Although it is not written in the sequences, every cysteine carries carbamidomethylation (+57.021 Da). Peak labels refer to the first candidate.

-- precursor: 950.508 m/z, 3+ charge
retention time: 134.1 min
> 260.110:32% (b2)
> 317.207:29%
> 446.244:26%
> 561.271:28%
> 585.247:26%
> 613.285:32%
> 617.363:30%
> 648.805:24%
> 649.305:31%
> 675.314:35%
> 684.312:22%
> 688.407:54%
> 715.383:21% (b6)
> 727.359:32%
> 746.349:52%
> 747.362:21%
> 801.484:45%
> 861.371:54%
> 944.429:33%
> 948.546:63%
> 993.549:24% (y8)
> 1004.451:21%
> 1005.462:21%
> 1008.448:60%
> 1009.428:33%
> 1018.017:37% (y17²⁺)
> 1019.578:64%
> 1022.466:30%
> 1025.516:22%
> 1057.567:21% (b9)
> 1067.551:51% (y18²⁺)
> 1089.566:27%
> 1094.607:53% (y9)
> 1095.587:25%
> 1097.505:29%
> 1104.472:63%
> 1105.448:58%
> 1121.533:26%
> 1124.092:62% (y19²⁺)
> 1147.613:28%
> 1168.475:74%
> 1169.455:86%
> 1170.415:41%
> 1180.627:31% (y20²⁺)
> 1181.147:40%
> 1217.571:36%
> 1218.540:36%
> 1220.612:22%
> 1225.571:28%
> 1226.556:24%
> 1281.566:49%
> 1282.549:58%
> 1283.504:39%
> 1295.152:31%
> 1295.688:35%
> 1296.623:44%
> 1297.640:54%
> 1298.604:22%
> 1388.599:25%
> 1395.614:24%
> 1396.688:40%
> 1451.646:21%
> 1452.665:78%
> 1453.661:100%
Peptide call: VCTQLLVSRPDEENITSYLQLIEK via the M+1 peak 0.85; another sequence or form 0.15
Mods: only the fixed ones; Elemental formula: C124H206N32O42S; Theoretical neutral mass: 2847.4688 Da; Bonds covered: 8 of 23; Protein: Protein Smaug homolog 2 (SAMD4B, Q5PRF9); Organism: Homo sapiens; Stretches of unproven order: V1-C2, T3-Q4, S8-R9, P10-I15, S17-K24

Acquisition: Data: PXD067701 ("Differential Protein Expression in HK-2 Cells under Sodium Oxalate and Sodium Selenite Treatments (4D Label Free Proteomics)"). Species: Homo sapiens. Human proximal tubular HK-2 cells were exposed to sodium oxalate (with sodium selenite also studied) to investigate oxalate-induced injury and ferroptosis by label-free proteomics. These runs hold untreated HK-2 cells and sodium oxalate-treated cells, three replicates each. Sample conditions: strain: HK-2; material: cells. Digestion: trypsin. Instrument: Q Exactive (fragmentation by HCD).